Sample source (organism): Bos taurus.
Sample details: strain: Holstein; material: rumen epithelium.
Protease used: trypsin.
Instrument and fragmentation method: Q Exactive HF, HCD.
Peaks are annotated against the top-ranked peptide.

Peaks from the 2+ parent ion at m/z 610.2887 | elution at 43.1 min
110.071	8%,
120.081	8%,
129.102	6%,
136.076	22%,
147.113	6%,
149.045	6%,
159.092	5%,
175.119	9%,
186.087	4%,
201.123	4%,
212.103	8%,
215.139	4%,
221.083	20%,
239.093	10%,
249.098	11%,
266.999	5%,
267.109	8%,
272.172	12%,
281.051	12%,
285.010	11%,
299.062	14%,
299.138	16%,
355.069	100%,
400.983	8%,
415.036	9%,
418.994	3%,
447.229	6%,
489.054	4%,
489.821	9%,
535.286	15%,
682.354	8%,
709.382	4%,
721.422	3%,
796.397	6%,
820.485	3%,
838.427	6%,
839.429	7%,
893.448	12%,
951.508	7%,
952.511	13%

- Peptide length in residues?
  Peptide length = 10 residues.

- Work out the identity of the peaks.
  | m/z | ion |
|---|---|
| 147.11 | y1 +K |
| 535.29 | y5 |
| 682.35 | y6 +F |
| 796.40 | y7 +N |
| 893.45 | y8 +P |
| 447.23 | y8++ |
| 129.10 | y1-H2O |
| 299.14 | a2 |
| 120.08 | immonium F |
| 136.08 | immonium Y |

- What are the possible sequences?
  YYPNFPFSGK
Reliability: 99%
Could also be: -

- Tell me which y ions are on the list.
  y1, y5, y6, y7 and y8.

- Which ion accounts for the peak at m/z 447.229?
  The ion observed at m/z 447.229 is y8++. It represents the last 8 residues (PNFPFSGK), charge 2+.